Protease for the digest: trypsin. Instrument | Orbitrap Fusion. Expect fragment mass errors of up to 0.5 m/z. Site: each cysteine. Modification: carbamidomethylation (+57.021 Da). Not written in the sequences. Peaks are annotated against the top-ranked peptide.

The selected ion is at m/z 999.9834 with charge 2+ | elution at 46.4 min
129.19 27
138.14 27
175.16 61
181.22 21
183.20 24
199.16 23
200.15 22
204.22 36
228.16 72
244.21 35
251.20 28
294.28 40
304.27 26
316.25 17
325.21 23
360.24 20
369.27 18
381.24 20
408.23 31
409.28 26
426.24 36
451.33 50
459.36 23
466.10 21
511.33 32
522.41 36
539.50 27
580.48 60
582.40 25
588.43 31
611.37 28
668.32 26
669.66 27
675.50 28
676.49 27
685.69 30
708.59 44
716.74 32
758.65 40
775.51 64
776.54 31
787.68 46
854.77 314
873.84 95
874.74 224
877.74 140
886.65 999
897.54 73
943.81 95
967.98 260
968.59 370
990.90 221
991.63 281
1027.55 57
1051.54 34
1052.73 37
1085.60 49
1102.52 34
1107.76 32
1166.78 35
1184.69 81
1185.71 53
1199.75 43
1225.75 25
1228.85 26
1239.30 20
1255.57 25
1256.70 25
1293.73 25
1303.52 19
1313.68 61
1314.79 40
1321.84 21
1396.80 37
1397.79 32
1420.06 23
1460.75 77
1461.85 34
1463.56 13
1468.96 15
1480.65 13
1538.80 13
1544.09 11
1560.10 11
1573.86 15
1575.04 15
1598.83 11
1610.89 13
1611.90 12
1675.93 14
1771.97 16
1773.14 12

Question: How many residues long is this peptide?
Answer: A total of 16 residues.

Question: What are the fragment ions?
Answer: y1 = 175.16, b2 = 228.16, y2 = 304.27, b3 = 325.21, b4-H2O = 408.23, b4 = 426.24, y3 = 451.33, a5 = 511.33, b5-NH3 = 522.41, b5 = 539.50, y4 = 580.48, y5 = 708.59, y14-H2O++ = 877.74, y14++ = 886.65, y15++ = 943.81, p-H2O++ = 990.90, y9 = 1184.69, y9 isotope = 1185.71, y10 = 1313.68, y10 isotope = 1314.79, y11 = 1460.75, y11 isotope = 1461.85

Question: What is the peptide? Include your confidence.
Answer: LNPTLM(ox)ESQNFKEFER (very strong, 99%)

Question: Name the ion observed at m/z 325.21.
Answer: mz=325.21; ion=b3; description=the first 3 residues (LNP), charge 1+

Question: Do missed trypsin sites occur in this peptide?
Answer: The missed-cleavage count is 1, with no cut after K12.